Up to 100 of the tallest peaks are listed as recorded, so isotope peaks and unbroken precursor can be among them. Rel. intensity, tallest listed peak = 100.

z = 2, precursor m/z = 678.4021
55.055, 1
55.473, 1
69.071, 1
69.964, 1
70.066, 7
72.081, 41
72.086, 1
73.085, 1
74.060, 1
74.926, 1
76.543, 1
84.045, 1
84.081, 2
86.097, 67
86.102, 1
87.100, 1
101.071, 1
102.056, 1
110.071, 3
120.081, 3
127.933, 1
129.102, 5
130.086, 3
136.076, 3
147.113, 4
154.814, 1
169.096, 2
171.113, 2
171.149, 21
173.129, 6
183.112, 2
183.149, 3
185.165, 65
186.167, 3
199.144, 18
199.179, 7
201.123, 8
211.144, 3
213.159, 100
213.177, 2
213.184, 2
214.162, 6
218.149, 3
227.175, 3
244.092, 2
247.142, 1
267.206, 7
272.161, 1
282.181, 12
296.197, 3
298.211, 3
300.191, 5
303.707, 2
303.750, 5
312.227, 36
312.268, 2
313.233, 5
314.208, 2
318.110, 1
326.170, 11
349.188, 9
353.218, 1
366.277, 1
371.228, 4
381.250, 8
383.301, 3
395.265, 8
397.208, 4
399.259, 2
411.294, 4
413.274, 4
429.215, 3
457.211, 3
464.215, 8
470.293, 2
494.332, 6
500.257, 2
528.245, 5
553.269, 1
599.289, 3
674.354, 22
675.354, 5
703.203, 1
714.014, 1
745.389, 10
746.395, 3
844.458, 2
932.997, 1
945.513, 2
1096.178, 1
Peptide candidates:
1. IVVVTVAPIDMAK (prob. 0.99)
Chemical formula: C62H110N14O17S; Theoretical neutral mass: 1354.7894 Da; Explained intensity: 85%; Backbone bonds with an ion: 10 of 12; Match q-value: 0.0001; Observed mass: 1354.790 Da; Order not shown by the fragments: I1-V2, P8-I9
Assigned peaks: 70.07 immonium P, 72.08 immonium V, 73.09 immonium V M+1, 74.06 immonium T, 84.08 immonium K-NH3, 86.10 immonium L/I, 87.10 immonium L/I M+1, 129.10 y1-H2O, 130.09 y1-NH3, 147.11 y1, 169.10 int(AP), 171.11 int(VA), 171.15 int(VV-CO), 183.15 int(PI-CO), 185.17 a2, 186.17 a2 M+1, 199.14 int(VV), 201.12 y2-NH3, 211.14 int(PI), 213.16 b2, 214.16 b2 M+1, 218.15 y2, 272.16 int(TVA), 282.18 int(API), 298.21 int(VVV), 300.19 int(VVT), 312.23 b3, 313.23 b3 M+1, 318.11 int(DMA), 326.17 int(PID), 349.19 y3, 371.23 int(VTVA), 381.25 int(VAPI), 383.30 a4, 397.21 int(APID), 399.26 int(VVVT), 411.29 b4, 457.21 int(PIDM), 464.22 y4, 494.33 b5-H2O, 528.25 int(PIDMA), 674.35 y6, 675.35 y6 M+1, 745.39 y7, 746.40 y7 M+1, 844.46 y8, 945.51 y9

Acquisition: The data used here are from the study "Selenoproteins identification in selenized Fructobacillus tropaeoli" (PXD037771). Species sampled: Fructobacillus tropaeoli. Conditions of this sample: strain: CRL 2034; material: cell-free extract; medium: MRSf; time: 24 h growth; extract: size-exclusion chromatography selenium peak fraction, trypsin digest. Digestion of the proteins employed trypsin. Recorded with HCD fragmentation (instrument: Q Exactive HF).